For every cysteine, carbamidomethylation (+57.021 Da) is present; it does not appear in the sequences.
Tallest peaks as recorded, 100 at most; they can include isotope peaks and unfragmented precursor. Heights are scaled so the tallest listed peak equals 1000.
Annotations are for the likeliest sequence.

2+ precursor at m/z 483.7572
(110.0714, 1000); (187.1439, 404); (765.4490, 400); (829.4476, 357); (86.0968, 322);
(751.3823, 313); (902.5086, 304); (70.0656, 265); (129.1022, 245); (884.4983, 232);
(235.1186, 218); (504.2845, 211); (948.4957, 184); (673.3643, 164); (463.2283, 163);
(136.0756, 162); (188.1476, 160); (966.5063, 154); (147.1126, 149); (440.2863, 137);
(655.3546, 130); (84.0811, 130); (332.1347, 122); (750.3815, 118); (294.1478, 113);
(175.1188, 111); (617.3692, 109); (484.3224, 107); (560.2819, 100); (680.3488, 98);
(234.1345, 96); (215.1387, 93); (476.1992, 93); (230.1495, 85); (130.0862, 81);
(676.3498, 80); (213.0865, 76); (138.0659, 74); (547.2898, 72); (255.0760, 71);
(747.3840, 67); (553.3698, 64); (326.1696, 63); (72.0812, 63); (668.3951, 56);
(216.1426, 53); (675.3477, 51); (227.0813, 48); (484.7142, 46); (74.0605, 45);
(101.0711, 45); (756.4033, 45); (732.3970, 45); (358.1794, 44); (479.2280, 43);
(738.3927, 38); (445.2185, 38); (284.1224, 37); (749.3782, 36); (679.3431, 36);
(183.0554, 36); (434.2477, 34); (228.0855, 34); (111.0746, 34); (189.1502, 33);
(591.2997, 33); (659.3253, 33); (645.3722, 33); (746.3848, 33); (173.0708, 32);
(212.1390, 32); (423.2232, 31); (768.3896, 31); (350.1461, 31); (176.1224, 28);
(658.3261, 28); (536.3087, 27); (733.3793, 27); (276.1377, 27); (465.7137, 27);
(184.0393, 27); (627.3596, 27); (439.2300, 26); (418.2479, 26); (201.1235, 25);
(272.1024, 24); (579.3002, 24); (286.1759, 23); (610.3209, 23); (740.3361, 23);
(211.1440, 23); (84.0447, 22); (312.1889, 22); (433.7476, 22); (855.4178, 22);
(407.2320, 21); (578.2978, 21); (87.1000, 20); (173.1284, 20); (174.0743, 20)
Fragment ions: 147.11 [y1 +K], 294.15 [y2 +M[Oxidation]], 407.23 [y3 +L], 504.28 [y4 +P], 617.37 [y5 +L], 732.40 [y6 +D], 829.45 [y7 +P], 235.12 [b2 +HP], 350.15 [b3 +D], 463.23 [b4 +L], 560.28 [b5 +P], 673.36 [b6 +L], 129.10 [y1-H2O], 130.09 [y1-NH3], 230.15 [y2-CH4SO], 276.14 [y2-H2O], 440.29 [y4-CH4SO], 553.37 [y5-CH4SO], 668.40 [y6-CH4SO], 765.45 [y7-CH4SO], 332.13 [b3-H2O], 445.22 [b4-H2O], 655.35 [b6-H2O], 756.40 [b7-CH4SO], 645.37 [a6], 966.51 [parent], 326.17 [internal PDL], 358.18 [internal PLM[Oxidation]], 423.22 [internal PDLP], 536.31 [internal PDLPL], 70.07 [immonium P], 84.08 [immonium K-NH3], 86.10 [immonium L/I], 110.07 [immonium H], 87.10 [immonium L/I 13C], 111.07 [immonium H 13C]
Best candidate: HPDLPLM[Oxidation]K
Estimated probability: 0.99
Also possible: none in contention
Molecular formula: C43H71N11O12S
Calculated mass: 965.5004 Da
Share of listed intensity explained: 55%

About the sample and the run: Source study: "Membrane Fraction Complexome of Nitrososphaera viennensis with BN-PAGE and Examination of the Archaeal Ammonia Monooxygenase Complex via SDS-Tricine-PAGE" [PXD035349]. The sample comes from Nitrososphaera viennensis EN76. Recorded for this sample: strain: EN76; material: membrane fraction; medium: freshwater medium with ammonium chloride and pyruvate; setting: continuous bioreactor culture; extract: n-dodecyl-beta-D-maltoside solubilised membrane proteins, gel bands. Enzymatic digestion was performed using trypsin. Measurements were performed with Q Exactive HF as the instrument. The peak lists were processed by MaxQuant, which moves fragments of known charge to their 1+ m/z.